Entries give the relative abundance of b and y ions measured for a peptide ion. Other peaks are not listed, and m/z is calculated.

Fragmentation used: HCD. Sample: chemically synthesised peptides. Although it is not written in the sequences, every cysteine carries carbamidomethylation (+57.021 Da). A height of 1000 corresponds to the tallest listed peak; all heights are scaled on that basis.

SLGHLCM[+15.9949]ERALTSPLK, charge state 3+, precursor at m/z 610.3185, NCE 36
-----
147.113(1000) y1,
201.123(290) b2,
260.197(210) y2,
357.250(500) y3,
395.204(380) b4,
444.282(80) y4,
508.288(210) b5,
545.329(70) y5,
581.318(90) y10 2+,
586.271(90) b10 2+,
642.813(380) b11 2+,
661.334(320) y11 2+,
693.337(240) b12 2+,
717.876(390) y12 2+,
736.853(470) b13 2+,
785.379(70) b14 2+,
786.405(70) y13 2+,
814.916(280) y14 2+
-----

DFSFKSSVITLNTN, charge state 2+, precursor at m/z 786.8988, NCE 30
-----
133.061(1000) y1,
234.108(550) y2,
263.103(180) b2,
348.151(270) y3,
350.135(190) b3,
449.719(50) b8 2+,
461.235(70) y4,
506.261(40) b9 2+,
556.785(140) b10 2+,
562.283(130) y5,
625.298(80) b5,
712.330(150) b6,
720.872(180) b13 2+,
898.430(300) b8,
1011.515(300) b9,
1112.562(240) b10,
1339.689(70) b12
-----

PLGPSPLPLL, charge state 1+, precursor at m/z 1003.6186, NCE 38
-----
211.144(1000) b2,
245.186(130) y2,
268.166(400) b3,
342.239(810) y3,
365.218(100) b4,
452.250(610) b5,
455.323(50) y4,
549.303(250) b6,
552.376(90) y5,
639.408(10) y6,
662.387(210) b7,
736.460(20) y7,
759.440(30) b8,
793.482(20) y8,
872.524(20) b9
-----

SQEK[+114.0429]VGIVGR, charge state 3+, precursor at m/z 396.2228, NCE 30
-----
166.108(50) y3 2+,
175.119(120) y1,
216.098(270) b2,
222.650(10) y4 2+,
232.140(290) y2,
294.143(20) b4 2+,
331.209(760) y3,
345.140(70) b3,
372.188(60) b6 2+,
421.764(20) y7 2+,
444.293(190) y4,
501.314(1000) y5,
587.278(60) b4,
600.383(230) y6,
686.347(20) b5,
743.368(40) b6,
856.452(10) b7
-----

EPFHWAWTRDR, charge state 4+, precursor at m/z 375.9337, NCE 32
-----
175.119(280) y1,
245.130(10) y5 3+,
274.151(60) y4 2+,
290.146(40) y2,
367.191(310) y5 2+,
376.521(540) y8 3+,
402.709(480) y6 2+,
425.544(70) y9 3+,
495.749(1000) y7 2+,
547.295(20) y4,
564.278(130) y8 2+,
637.812(50) y9 2+,
733.374(20) y5,
804.411(20) y6
-----

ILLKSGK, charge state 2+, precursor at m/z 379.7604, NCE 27
-----
147.113(40) y1,
204.134(20) y2,
227.175(250) b2,
266.676(20) y5 2+,
291.166(240) y3,
323.218(160) y6 2+,
419.261(180) y4,
532.345(1000) y5,
645.429(560) y6
-----

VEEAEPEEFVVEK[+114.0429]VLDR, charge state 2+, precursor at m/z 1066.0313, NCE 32
-----
175.119(110) y1,
229.118(290) b2,
290.146(60) y2,
358.161(210) b3,
403.230(90) y3,
429.198(170) b4,
502.298(70) y4,
558.241(60) b5,
738.888(10) y11 2+,
744.436(130) y5,
784.336(20) b7,
787.415(210) y12 2+,
873.479(230) y6,
913.379(10) b8,
972.547(340) y7,
1060.447(10) b9,
1071.616(240) y8,
1159.515(10) b10,
1218.684(220) y9,
1347.727(150) y10,
1476.769(60) y11,
1573.822(1000) y12,
1702.865(70) y13,
1773.902(30) y14,
1902.944(10) y15
-----

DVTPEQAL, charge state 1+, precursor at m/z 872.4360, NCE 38
-----
132.102(1000) y1,
203.139(371) y2,
215.103(1000) b2,
316.150(340) b3,
331.198(309) y3,
413.203(31) b4,
557.293(371) y5
-----

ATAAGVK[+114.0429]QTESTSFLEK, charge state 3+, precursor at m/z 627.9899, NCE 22
-----
147.113(40) y1,
173.092(260) b2,
244.129(60) b3,
315.166(90) b4,
372.188(30) b5,
389.239(20) y3,
471.256(50) b6,
585.288(30) y10 2+,
623.340(60) y5,
706.357(220) y11 2+,
724.388(70) y6,
755.891(60) y12 2+,
784.402(530) y13 2+,
811.420(350) y7,
819.920(510) y14 2+,
841.453(50) b8,
855.439(1000) y15 2+,
905.963(50) y16 2+,
940.462(120) y8,
1041.510(130) y9,
1169.568(40) y10
-----

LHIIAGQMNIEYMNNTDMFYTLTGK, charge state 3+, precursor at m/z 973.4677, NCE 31
-----
147.113(170) y1,
204.134(420) y2,
251.150(1000) b2,
305.182(720) y3,
364.234(970) b3,
418.266(320) y4,
477.318(380) b4,
489.763(230) b9 2+,
519.314(480) y5,
546.305(210) b10 2+,
548.355(450) b5,
605.377(130) b6,
682.377(610) y6,
733.436(910) b7,
829.445(290) y7,
864.476(450) b8,
960.486(280) y8,
978.519(810) b9,
1075.513(420) y9,
1091.603(350) b10,
1176.561(330) y10,
1220.646(490) b11,
1383.709(220) b12,
1404.646(450) y12,
1535.687(220) y13,
1698.750(200) y14
-----

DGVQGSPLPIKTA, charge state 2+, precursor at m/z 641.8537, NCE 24
-----
173.056(20) b2,
191.103(210) y2,
272.124(190) b3,
319.198(430) y3,
400.183(210) b4,
432.282(30) y4,
457.204(40) b5,
506.295(170) y10 2+,
529.334(1000) y5,
544.236(200) b6,
555.830(80) y11 2+,
584.340(20) y12 2+,
597.330(150) b12 2+,
739.471(430) y7,
754.373(460) b8,
826.503(120) y8,
851.426(20) b9,
883.525(480) y9,
964.510(260) b10,
1011.583(180) y10,
1092.605(50) b11
-----

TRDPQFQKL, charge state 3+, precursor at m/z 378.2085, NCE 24
-----
132.102(50) y1,
187.095(70) b3 2+,
235.622(30) b4 2+,
258.156(70) b2,
260.197(280) y2,
268.166(70) y4 2+,
299.651(130) b5 2+,
373.183(1000) b3,
380.721(170) y6 2+,
388.255(130) y3,
470.236(120) b4,
516.285(20) y8 2+,
535.324(540) y4,
598.294(280) b5,
663.382(20) y5,
745.363(20) b6,
873.421(30) b7
-----